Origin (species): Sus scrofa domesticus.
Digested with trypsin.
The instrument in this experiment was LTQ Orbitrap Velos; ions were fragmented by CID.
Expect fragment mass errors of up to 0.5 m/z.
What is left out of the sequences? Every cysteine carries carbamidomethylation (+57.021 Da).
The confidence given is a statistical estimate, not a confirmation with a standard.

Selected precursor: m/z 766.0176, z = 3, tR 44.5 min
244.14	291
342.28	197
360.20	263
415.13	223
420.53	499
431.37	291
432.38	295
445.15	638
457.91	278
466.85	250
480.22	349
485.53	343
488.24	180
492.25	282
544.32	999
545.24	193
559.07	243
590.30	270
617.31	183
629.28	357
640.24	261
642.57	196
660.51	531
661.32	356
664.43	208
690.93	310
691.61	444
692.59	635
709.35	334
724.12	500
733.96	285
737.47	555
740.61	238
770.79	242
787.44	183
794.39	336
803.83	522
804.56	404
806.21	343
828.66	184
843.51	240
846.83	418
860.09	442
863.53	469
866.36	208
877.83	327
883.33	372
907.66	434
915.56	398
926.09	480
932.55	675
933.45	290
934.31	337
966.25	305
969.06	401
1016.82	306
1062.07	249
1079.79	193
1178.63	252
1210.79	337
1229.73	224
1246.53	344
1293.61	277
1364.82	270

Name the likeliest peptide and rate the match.
1) EMVATQQEM(+15.99)NDAQLM(+15.99)LQQR, confident, 98%

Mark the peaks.
mz,ion
544.32,y4
932.55,y7
660.51,b6
803.83,b14++
691.61,y5
804.56,y6
969.06,y16++
883.33,y14++
431.37,y3 or b4
933.45,y7 iso1
1293.61,b11
1364.82,b12
360.20,b3
1178.63,b10
466.85,y7++
342.28,b3-H2O
545.24,y4 iso1
787.44,y6-NH3

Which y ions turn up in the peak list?
y4, y5, y6, y7, y14 and y16.

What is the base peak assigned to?
That peak, m/z 544.32, is y4: the last 4 residues (LQQR), charge 1+.

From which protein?
NADH dehydrogenase [ubiquinone] 1 beta subcomplex subunit 7 (NDUFB7, F1SCH1), residues 38 to 56.